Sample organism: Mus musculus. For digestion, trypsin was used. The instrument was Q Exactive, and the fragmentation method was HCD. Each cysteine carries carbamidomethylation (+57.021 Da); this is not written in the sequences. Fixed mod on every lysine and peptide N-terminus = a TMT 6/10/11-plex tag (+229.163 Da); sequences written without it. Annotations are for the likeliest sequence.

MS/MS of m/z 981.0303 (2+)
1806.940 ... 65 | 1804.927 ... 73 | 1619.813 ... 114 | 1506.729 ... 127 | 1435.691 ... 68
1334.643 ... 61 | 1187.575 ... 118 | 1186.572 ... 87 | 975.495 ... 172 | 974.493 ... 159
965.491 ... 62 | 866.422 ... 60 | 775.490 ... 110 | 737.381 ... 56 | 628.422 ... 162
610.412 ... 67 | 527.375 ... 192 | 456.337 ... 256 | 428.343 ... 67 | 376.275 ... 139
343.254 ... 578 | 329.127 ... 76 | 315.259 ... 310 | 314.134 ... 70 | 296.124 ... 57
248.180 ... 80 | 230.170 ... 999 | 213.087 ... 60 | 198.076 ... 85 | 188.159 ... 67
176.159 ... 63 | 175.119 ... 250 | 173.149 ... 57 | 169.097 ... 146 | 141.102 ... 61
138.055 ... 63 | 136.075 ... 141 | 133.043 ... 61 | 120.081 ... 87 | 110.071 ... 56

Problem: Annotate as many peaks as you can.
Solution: y1 +R = 175.119 | y8 = 974.493 | y10 +PD = 1186.572 | b1 +L = 343.254 | b2 +I = 456.337 | b3 +A = 527.375 | b4 +T = 628.422 | b5 +F = 775.490 | b4-H2O = 610.412 | a1 = 315.259 | a2 = 428.343 | internal PD = 213.087 | internal PDT-H2O = 296.124 | internal PDT = 314.134 | imm. F = 120.081 | imm. Y = 136.075 | tag ion = 230.170 | y8 M+1 = 975.495 | y10 M+1 = 1187.575

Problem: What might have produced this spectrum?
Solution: LIATFPDTLTYSAYR, confident

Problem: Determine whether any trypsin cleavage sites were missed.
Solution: No missed sites.

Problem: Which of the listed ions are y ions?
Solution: y1, y8 and y10.

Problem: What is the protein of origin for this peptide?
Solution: Integrin alpha-6 (Itga6, Q61739), residues 700 to 714; the same sequence is also encoded elsewhere (other genes: 1).